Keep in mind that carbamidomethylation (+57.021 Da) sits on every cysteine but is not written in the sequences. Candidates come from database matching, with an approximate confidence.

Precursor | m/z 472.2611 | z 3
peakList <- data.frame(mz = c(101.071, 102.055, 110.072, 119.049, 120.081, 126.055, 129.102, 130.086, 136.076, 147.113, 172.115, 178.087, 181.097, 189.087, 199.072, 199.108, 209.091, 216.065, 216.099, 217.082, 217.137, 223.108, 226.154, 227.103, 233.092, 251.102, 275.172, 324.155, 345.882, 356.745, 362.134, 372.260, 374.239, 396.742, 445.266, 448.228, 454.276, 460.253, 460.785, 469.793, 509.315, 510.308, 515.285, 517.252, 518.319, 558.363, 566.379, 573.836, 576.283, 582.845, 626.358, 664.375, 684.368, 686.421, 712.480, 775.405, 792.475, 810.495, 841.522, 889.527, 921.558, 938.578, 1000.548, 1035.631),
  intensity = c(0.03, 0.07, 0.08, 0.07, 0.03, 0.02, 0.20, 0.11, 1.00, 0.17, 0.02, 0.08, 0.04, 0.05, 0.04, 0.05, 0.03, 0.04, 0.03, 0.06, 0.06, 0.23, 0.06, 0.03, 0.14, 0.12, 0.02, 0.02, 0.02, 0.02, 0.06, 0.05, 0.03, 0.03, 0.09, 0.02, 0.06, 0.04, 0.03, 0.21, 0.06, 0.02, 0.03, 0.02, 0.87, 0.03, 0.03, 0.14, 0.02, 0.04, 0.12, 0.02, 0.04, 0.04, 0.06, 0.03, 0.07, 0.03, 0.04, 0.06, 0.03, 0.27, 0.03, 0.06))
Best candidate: YSEPPEARIPKK, confident, 99%
Calculated monoisotopic mass: 1413.7616 Da
Explained intensity: 78%
Cleavages seen: 8 of 11
Species: Homo sapiens
Precursor neutral mass: 1413.761 Da
Order not fixed by the main ion series: A7-I9, P10-K11
Peak identities: 147.113 -> y1, 372.260 -> y3, 712.480 -> y6, 356.745 -> y6(2+), 841.522 -> y7, 938.578 -> y8, 469.793 -> y8(2+), 1035.631 -> y9, 518.319 -> y9(2+), 345.882 -> y9(3+), 582.845 -> y10(2+), 626.358 -> y11(2+), 251.102 -> b2, 129.102 -> y1-H2O, 130.086 -> y1-NH3, 921.558 -> y8-NH3, 460.785 -> y8-H2O(2+), 509.315 -> y9-H2O(2+), 573.836 -> y10-H2O(2+), 233.092 -> b2-H2O, 362.134 -> b3-H2O, 223.108 -> a2, 189.087 -> int SE-CO, 199.072 -> int SE-H2O, 199.108 -> int EP-CO, 209.091 -> int EP-H2O, 217.082 -> int SE, 226.154 -> int PK, 227.103 -> int EP, 324.155 -> int EPP, 664.375 -> int PPEARI, 102.055 -> immonium E, 136.076 -> immonium Y

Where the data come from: Material from Homo sapiens was analysed. Recorded for this sample: strain: U2OS; treatment: untreated; time: 0 h; extract: His10-SUMO-2 conjugate purification (denaturing). Protein digestion was performed with trypsin. Peptide fragmentation: HCD.